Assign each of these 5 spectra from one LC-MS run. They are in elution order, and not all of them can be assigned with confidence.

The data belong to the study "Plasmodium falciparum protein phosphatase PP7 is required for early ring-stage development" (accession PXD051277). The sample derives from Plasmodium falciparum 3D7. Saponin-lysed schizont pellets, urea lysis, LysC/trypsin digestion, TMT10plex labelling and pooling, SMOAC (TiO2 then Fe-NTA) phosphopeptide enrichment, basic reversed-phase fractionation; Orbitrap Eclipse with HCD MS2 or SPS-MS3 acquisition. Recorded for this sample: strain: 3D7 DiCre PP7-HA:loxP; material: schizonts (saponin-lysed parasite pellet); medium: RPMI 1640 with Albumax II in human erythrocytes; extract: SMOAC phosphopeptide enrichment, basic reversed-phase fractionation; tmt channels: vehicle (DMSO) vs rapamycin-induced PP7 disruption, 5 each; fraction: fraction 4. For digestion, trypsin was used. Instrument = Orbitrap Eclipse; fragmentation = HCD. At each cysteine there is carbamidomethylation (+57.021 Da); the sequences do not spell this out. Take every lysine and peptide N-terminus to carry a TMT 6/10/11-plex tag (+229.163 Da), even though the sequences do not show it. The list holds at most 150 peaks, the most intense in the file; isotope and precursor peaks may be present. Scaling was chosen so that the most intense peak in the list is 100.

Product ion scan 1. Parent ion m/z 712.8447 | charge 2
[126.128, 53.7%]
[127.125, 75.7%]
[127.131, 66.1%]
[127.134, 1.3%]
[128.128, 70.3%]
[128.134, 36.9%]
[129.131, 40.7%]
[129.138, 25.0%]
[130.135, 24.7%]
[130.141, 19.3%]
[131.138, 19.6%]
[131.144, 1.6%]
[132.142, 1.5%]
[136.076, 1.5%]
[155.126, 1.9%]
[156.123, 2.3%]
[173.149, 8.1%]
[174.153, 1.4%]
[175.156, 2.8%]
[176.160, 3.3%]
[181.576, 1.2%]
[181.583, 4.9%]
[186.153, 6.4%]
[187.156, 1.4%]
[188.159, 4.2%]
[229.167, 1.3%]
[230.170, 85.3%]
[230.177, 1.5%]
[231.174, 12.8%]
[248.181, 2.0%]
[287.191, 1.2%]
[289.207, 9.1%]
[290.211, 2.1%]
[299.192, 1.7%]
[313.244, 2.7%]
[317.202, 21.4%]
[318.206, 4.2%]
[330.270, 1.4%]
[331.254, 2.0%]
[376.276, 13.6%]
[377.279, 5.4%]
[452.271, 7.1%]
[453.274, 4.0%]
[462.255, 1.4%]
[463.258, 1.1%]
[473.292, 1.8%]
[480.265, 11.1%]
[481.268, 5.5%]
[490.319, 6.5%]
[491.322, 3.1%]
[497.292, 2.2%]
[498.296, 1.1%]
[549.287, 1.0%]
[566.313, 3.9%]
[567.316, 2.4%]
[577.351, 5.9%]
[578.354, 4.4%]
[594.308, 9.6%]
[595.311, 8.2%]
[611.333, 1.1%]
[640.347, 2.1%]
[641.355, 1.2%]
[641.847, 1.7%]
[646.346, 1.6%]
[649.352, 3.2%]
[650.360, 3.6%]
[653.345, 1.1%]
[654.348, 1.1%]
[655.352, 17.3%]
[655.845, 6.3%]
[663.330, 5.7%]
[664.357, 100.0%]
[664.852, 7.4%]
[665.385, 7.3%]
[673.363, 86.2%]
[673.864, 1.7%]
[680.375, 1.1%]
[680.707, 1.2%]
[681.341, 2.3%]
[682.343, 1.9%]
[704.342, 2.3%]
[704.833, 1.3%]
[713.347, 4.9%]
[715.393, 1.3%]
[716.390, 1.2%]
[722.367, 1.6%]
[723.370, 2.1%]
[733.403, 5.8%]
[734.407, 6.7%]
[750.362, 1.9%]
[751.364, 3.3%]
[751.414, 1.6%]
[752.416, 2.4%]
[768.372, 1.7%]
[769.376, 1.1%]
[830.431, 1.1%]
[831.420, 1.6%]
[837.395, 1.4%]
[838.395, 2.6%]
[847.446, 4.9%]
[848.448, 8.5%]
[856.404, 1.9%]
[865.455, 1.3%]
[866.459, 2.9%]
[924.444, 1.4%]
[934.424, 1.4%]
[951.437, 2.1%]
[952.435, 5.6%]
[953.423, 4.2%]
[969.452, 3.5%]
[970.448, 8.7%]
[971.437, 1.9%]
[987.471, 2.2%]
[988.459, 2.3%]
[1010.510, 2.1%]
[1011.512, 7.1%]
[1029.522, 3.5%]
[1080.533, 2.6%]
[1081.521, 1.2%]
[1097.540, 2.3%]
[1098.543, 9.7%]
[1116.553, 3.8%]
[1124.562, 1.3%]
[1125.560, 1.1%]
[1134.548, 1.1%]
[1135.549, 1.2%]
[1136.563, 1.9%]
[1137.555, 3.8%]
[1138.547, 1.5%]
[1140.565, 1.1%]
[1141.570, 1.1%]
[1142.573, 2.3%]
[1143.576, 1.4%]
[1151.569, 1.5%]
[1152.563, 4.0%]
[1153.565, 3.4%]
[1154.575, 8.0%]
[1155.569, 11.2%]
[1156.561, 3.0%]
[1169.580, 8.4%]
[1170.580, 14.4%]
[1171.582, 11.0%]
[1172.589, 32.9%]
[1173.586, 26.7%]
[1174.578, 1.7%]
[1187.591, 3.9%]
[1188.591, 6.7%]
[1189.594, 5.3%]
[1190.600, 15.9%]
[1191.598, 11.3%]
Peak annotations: y1 (376.276), y2 (490.319), y3 (577.351), b1 (317.202), b2 (480.265), b3 (594.308), b4 (681.341), y2-NH3 (473.292), y5-H3PO4 (733.403), y6-H3PO4 (847.446), y7-H3PO4 (1010.510), b2-H2O (462.255), b4-H2O (663.330), b5-H3PO4 (750.362), b6-H3PO4 (837.395), b7-H3PO4 (951.437), a1 (289.207), a2 (452.271), a3 (566.313), a4 (653.345), immonium Y (136.076), intact tag (230.170), tag reporter (126.128), tag reporter (127.125), tag reporter (127.131), tag reporter (127.134), tag reporter (128.128), tag reporter (128.134), tag reporter (129.131), tag reporter (129.138), tag reporter (130.135), tag reporter (130.141), tag reporter (131.138), tag reporter (131.144), tag reporter iso1 (132.142), intact tag iso1 (231.174), a1 iso1 (290.211), b1 iso1 (318.206), y1 iso1 (377.279), a2 iso1 (453.274), b2 iso1 (481.268), y2 iso1 (491.322), a3 iso1 (567.316), y3 iso1 (578.354), b4 iso1 (682.343)
Sequences that fit:
1. SYNSS(+79.97)SNK | 0.70
2. SYNSSS(+79.97)NK | 0.15
3. SYNS(+79.97)SSNK | 0.10
Protein's organism: Plasmodium falciparum
Precursor neutral mass: 1423.675 Da

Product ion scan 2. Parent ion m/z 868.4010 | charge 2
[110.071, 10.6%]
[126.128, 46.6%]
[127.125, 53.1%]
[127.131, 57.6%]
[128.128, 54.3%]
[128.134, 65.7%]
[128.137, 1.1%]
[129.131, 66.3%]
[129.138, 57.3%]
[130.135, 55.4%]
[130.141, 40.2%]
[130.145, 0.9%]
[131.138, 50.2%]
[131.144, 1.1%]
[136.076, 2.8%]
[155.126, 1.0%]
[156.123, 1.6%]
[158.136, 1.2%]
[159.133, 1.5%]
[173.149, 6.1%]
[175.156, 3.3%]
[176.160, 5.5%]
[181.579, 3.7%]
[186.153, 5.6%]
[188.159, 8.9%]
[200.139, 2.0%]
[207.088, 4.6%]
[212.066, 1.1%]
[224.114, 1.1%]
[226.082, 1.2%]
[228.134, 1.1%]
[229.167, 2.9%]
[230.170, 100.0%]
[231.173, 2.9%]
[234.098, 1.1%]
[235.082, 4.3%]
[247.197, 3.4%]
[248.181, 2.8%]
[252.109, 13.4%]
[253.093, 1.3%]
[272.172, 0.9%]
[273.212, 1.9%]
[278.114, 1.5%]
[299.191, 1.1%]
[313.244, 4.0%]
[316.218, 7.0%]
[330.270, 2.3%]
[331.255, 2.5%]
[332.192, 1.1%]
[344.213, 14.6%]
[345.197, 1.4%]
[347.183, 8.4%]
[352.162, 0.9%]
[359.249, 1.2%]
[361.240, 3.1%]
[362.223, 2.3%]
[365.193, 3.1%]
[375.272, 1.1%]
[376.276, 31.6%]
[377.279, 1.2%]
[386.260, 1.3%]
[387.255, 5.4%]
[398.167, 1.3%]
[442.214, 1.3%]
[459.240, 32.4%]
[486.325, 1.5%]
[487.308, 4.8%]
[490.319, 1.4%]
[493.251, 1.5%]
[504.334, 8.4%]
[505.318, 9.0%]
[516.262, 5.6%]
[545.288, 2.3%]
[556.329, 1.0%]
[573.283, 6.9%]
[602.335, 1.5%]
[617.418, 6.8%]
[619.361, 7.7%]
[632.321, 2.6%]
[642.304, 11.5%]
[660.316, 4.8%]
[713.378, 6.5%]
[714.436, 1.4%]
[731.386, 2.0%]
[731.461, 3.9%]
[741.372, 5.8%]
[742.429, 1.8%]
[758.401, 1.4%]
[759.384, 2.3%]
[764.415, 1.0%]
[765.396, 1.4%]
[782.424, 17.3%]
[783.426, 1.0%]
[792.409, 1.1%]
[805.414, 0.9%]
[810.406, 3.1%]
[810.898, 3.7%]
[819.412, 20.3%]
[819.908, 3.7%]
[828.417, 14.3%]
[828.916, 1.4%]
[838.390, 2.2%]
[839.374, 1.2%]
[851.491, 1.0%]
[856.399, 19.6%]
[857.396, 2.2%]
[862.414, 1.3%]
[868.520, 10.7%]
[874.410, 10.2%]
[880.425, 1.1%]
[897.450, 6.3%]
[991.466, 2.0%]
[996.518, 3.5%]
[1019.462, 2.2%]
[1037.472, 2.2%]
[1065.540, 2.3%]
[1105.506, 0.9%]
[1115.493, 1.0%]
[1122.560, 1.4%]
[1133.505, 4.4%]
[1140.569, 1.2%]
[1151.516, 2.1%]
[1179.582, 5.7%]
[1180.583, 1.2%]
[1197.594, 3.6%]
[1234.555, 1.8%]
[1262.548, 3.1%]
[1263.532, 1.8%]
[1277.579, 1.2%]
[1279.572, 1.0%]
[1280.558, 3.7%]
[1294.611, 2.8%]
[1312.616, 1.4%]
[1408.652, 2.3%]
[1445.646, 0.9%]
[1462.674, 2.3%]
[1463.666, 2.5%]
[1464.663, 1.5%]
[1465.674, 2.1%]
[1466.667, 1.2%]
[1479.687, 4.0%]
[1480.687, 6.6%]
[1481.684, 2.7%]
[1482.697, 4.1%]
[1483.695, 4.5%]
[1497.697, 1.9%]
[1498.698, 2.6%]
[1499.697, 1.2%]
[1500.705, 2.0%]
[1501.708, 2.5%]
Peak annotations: y1 (376.276), y2 (505.318), y3 (619.361), y4 (782.424), y5 (897.450), y6 (996.518), b1 (344.213), b2 (459.240), b3 (516.262), b4 (573.283), y1-NH3 (359.249), y2-H2O (487.308), y3-NH3 (602.335), y4-H2O (764.415), y4-NH3 (765.396), y5-NH3 (880.425), y7-H3PO4 (1065.540), y8-H3PO4 (1122.560), y9-H3PO4 (1179.582), y10-H3PO4 (1294.611), b2-NH3 (442.214), b5-H3PO4 (642.304), b6-H3PO4 (741.372), b7-H3PO4 (856.399), b8-H3PO4 (1019.462), b9-H3PO4 (1133.505), b10-H3PO4 (1262.548), a1 (316.218), a4 (545.288), precursor-H3PO4++ (819.412), immonium Y (136.076), intact tag (230.170), tag reporter (126.128), tag reporter (127.125), tag reporter (127.131), tag reporter (128.128), tag reporter (128.134), tag reporter (128.137), tag reporter (129.131), tag reporter (129.138), tag reporter (130.135), tag reporter (130.141), tag reporter (130.145), tag reporter (131.138), tag reporter (131.144), intact tag iso1 (231.173), y1 iso1 (377.279), y4 iso1 (783.426), precursor-H3PO4++ iso1 (819.908), b7-H3PO4 iso1 (857.396), y9-H3PO4 iso1 (1180.583)
Sequences that fit:
1. NDGGS(+79.97)VDYNEK | 0.99
Bond coverage: 10 of 10
Protein's organism: Plasmodium falciparum
Precursor neutral mass: 1734.787 Da

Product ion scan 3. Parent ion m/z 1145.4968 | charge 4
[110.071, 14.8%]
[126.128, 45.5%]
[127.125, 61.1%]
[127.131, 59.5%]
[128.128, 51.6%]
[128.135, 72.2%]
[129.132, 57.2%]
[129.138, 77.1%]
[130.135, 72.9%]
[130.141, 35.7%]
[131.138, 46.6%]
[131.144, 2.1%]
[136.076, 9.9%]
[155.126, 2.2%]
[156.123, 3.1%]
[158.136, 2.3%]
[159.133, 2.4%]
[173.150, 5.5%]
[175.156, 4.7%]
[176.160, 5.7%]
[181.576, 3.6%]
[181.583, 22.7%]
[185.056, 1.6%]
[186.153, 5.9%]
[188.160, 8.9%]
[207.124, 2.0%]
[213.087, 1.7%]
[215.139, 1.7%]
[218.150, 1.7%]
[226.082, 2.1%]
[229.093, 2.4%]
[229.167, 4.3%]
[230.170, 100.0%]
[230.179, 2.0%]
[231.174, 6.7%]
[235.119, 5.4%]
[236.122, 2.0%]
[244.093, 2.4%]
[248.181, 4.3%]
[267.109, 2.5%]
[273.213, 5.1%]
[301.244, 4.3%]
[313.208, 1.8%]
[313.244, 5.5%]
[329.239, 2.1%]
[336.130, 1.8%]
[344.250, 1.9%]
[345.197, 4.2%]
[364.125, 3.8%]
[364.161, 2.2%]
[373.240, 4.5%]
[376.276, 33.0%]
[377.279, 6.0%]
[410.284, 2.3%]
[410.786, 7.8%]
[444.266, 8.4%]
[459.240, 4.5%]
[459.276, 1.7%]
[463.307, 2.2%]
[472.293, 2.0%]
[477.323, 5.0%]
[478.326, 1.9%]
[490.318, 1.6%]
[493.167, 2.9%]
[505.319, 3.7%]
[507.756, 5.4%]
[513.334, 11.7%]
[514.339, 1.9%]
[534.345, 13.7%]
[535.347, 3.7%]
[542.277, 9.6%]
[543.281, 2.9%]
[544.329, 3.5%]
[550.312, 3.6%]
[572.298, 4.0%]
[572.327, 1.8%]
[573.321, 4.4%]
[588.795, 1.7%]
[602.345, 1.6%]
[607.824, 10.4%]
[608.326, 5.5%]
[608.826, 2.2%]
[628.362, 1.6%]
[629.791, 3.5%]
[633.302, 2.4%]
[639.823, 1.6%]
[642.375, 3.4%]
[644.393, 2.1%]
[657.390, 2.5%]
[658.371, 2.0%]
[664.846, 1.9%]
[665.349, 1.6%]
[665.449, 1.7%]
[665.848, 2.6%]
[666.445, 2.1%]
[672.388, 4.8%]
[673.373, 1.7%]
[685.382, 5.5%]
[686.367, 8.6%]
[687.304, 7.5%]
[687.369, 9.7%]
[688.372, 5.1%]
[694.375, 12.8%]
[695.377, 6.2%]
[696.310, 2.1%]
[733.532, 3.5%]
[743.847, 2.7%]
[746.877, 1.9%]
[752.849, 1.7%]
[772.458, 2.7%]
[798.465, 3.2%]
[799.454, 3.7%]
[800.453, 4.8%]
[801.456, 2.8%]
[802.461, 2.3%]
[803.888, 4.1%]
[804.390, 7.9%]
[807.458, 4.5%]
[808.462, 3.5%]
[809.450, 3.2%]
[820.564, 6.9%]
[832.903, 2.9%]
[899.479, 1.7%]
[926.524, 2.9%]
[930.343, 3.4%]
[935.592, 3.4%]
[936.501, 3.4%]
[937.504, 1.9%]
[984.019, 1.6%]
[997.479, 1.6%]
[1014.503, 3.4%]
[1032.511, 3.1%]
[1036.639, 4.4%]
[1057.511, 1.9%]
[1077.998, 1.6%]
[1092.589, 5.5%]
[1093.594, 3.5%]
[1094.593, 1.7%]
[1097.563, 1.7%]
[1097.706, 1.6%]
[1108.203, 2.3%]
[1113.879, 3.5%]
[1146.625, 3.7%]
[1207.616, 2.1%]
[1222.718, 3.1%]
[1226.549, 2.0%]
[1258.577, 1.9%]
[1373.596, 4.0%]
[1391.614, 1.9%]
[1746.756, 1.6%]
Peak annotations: y1 (376.276), y2 (477.323), y3 (534.345), y4 (694.375), y5 (807.458), y6 (936.501), y8 (1092.589), y9 (1207.616), b7++ (639.823), b3-CH4SO (542.277), immonium Y (136.076), intact tag (230.170), tag reporter (126.128), tag reporter (127.125), tag reporter (127.131), tag reporter (128.128), tag reporter (128.135), tag reporter (129.132), tag reporter (129.138), tag reporter (130.135), tag reporter (130.141), tag reporter (131.138), tag reporter (131.144), intact tag iso1 (231.174), y1 iso1 (377.279), y2 iso1 (478.326), y3 iso1 (535.347), b3-CH4SO iso1 (543.281), y4 iso1 (695.377), y5 iso1 (808.462), y6 iso1 (937.504), y8 iso1 (1093.594), y8 iso2 (1094.593)
Sequences that fit:
1. M(+15.99)NDKAEDNYDGYNS(+79.97)SGS(+79.97)RYNNINDDGVELCGTK | 0.10
2. M(+15.99)NDKAEDNYDGYNSS(+79.97)GS(+79.97)RYNNINDDGVELCGTK | 0.10
3. M(+15.99)NDKAEDNYDGYNS(+79.97)S(+79.97)GSRYNNINDDGVELCGTK | 0.10
4. M(+15.99)NDKAEDNY(+79.97)DGYNSSGS(+79.97)RYNNINDDGVELCGTK | 0.10
5. none of these | 0.60
Precursor neutral mass: 4577.958 Da

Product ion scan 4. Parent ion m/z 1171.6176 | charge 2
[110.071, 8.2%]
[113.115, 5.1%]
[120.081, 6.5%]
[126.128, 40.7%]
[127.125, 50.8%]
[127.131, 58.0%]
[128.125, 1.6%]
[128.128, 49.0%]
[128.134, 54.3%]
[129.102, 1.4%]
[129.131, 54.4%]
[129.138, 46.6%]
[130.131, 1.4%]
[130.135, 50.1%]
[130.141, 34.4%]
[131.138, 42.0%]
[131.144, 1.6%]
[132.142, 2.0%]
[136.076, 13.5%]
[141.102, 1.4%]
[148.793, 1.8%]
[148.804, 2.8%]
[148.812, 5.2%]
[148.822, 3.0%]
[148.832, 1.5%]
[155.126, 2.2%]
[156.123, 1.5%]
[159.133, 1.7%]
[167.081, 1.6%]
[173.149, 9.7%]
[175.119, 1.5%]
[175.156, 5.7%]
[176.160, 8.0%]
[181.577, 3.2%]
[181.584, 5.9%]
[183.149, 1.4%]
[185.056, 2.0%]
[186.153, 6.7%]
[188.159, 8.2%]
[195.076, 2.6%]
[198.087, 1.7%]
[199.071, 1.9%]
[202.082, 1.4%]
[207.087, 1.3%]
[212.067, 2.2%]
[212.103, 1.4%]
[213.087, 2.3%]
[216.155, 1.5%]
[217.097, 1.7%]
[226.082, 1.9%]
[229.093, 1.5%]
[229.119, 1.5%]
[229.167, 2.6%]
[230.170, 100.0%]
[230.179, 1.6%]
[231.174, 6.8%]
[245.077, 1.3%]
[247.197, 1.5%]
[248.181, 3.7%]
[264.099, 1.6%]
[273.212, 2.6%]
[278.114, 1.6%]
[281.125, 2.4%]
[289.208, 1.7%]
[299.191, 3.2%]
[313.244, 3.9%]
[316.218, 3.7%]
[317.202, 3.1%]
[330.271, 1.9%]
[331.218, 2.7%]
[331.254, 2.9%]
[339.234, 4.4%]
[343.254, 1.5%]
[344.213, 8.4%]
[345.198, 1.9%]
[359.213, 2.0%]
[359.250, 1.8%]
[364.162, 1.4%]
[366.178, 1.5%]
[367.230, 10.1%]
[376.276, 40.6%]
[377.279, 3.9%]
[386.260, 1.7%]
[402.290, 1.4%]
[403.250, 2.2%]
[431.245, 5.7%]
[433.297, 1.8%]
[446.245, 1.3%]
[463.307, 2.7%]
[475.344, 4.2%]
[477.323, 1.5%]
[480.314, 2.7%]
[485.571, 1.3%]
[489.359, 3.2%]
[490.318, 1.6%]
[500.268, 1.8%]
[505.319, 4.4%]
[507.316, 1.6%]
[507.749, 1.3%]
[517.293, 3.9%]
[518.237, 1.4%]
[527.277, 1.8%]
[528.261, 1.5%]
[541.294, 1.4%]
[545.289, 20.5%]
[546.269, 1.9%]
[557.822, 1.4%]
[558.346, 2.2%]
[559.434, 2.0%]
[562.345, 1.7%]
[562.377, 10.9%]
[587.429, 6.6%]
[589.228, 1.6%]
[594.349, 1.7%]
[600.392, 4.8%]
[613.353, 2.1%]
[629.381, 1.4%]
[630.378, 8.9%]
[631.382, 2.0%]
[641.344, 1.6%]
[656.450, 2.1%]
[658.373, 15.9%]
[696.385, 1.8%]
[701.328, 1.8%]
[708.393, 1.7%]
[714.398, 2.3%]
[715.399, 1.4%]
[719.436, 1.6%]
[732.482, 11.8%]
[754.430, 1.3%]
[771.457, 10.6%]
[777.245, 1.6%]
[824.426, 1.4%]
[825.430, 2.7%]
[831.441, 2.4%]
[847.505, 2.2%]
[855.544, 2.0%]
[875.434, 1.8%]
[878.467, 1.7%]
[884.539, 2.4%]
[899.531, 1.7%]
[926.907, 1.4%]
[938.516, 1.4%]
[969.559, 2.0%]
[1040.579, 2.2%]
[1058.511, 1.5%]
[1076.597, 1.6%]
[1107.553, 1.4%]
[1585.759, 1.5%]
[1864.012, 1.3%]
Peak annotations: y1 (376.276), y2 (475.344), y3 (562.377), y5 (732.482), y6 (847.505), b1 (344.213), b2 (431.245), b3 (545.289), b4 (658.373), b5 (771.457), b6 (884.539), y1-NH3 (359.250), b3-H2O (527.277), b3-NH3 (528.261), b4-NH3 (641.344), b5-NH3 (754.430), a1 (316.218), a2 (403.250), a3 (517.293), a4 (630.378), intact tag (230.170), tag reporter (126.128), tag reporter (127.125), tag reporter (127.131), tag reporter (128.125), tag reporter (128.128), tag reporter (128.134), tag reporter (129.131), tag reporter (129.138), tag reporter (130.131), tag reporter (130.135), tag reporter (130.141), tag reporter (131.138), tag reporter (131.144), tag reporter iso1 (132.142), intact tag iso1 (231.174), y1 iso1 (377.279), a4 iso1 (631.382)
Sequences that fit:
1. NSNIILS(+79.97)SDEIDGISVK | 0.55
2. NSNIILSS(+79.97)DEIDGISVK | 0.40
Protein's organism: Plasmodium falciparum
Precursor neutral mass: 2341.221 Da

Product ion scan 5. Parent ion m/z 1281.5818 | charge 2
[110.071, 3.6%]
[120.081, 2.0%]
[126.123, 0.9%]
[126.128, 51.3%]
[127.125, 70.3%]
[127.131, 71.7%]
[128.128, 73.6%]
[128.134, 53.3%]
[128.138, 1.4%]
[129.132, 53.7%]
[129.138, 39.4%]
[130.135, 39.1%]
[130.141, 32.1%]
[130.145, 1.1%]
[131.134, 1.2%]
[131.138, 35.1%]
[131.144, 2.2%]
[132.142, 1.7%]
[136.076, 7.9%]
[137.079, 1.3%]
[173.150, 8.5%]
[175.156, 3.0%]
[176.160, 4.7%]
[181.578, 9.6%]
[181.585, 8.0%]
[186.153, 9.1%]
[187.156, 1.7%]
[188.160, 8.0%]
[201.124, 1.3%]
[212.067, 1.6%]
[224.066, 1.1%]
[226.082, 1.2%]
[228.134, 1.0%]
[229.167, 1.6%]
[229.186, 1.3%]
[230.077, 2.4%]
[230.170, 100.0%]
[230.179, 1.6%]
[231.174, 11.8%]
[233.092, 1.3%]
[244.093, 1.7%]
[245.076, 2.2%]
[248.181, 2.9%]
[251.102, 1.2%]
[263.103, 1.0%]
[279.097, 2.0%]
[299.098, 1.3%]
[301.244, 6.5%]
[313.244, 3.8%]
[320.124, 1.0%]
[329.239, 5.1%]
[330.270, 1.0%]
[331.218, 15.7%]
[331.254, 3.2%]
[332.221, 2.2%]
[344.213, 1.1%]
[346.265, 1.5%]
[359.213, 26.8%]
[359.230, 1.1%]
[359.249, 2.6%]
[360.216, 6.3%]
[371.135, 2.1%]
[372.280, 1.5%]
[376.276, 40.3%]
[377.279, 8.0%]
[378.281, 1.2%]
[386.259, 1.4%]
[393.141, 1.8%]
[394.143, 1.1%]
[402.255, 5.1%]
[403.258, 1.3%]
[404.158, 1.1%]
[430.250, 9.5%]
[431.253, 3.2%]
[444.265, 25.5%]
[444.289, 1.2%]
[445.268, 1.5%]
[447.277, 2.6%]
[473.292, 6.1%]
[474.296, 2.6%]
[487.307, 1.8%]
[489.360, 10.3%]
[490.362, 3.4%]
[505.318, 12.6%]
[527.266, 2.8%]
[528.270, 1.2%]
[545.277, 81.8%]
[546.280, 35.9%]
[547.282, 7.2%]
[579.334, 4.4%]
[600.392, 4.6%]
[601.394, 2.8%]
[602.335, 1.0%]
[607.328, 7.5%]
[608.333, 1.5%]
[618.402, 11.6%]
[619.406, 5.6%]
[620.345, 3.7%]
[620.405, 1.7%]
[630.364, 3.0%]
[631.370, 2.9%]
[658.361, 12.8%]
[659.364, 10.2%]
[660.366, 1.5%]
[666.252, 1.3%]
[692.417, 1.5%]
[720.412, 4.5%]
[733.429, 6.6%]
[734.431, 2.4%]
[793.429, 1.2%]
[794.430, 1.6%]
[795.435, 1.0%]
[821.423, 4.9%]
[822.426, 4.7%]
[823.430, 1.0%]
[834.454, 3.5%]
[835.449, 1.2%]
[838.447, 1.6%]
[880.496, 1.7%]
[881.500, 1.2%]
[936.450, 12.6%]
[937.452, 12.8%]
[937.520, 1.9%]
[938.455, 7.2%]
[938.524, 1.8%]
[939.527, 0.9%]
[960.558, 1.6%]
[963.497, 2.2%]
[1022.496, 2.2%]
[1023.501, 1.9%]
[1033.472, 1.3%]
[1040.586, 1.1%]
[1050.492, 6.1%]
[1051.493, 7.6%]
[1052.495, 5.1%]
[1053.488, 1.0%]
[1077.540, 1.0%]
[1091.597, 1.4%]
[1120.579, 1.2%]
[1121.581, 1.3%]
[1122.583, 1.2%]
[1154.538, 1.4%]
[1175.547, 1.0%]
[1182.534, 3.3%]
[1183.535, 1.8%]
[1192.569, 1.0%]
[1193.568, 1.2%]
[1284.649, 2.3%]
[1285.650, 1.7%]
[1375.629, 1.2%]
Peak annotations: y1 (376.276), y2 (489.360), y3 (618.402), y4 (733.429), y5 (880.496), y6 (937.520), b1 (359.213), b2 (430.250), b3 (545.277), b4 (658.361), b5 (821.423), b6 (936.450), b7 (1050.492), y1-NH3 (359.249), y3-H2O (600.392), y8-H3PO4 (1120.579), b3-H2O (527.266), b7-NH3 (1033.472), a1 (331.218), a2 (402.255), a4 (630.364), a5 (793.429), a7 (1022.496), DN internal (230.077), DE internal (245.076), YD-CO internal (251.102), FD internal (263.103), YD internal (279.097), GFD internal (320.124), YDN internal (393.141), immonium F (120.081), immonium Y (136.076), intact tag (230.170), tag reporter (126.123), tag reporter (126.128), tag reporter (127.125), tag reporter (127.131), tag reporter (128.128), tag reporter (128.134), tag reporter (128.138), tag reporter (129.132), tag reporter (129.138), tag reporter (130.135), tag reporter (130.141), tag reporter (130.145), tag reporter (131.134), tag reporter (131.138), tag reporter (131.144), tag reporter iso1 (132.142), immonium Y iso1 (137.079), intact tag iso1 (231.174), a1 iso1 (332.221), b1 iso1 (360.216), y1 iso1 (377.279), y1 iso2 (378.281), a2 iso1 (403.258), b2 iso1 (431.253), y2 iso1 (490.362), b3-H2O iso1 (528.270), b3 iso1 (546.280), b3 iso2 (547.282), y3-H2O iso1 (601.394), y3 iso1 (619.406), y3 iso2 (620.405), b4 iso1 (659.364), b4 iso2 (660.366), y4 iso1 (734.431), b5 iso1 (822.426), b5 iso2 (823.430), y5 iso1 (881.500), b6 iso1 (937.452), b6 iso2 (938.455), y6 iso1 (938.524), y6 iso2 (939.527), a7 iso1 (1023.501), b7 iso1 (1051.493), b7 iso2 (1052.495), y8-H3PO4 iso1 (1121.581), y8-H3PO4 iso2 (1122.583)
Sequences that fit:
1. EADIYDNMYS(+79.97)NGFDEIK | 0.75
2. EADIYDNMY(+79.97)SNGFDEIK | 0.25
Protein's organism: Plasmodium falciparum
Precursor neutral mass: 2561.149 Da